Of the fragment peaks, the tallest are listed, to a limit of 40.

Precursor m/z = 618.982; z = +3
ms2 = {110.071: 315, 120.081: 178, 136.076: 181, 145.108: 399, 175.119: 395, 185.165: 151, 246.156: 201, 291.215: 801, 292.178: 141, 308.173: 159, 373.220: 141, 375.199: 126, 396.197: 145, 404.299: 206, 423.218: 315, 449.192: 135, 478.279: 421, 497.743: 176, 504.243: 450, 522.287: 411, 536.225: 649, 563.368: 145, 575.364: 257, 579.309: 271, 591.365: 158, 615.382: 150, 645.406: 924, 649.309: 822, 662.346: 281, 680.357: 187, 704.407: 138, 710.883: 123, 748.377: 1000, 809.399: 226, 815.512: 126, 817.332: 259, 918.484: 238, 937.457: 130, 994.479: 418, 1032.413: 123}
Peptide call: [+144.1021]-FMVGTEQGIVISC[+57.0215]NR
Confidence: 0.99
Could also be: nothing close
Modified residues: an iTRAQ 4-plex tag on the N-terminus and carbamidomethylation on C13
Matched intensity: 51%
Protein match: Dynein axonemal intermediate chain 2 (Dnai2, A2AC93)
Position in protein: 333-347
Order not shown by the fragments: C13-N14
Ions assigned: imm(F) 120.08, cleaved tag 145.11, y1 175.12, b1 292.18, b2 423.22, y3 449.19, b3 522.29, y4 536.23, b4 579.31, y5 649.31, b5-H2O 662.35, b5 680.36, y6 748.38, b6 809.40, y8 918.48, b7 937.46, b8 994.48

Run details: The biological material was derived from Mus musculus. The peptides come from proteins digested with trypsin. The instrument in this experiment was Q Exactive.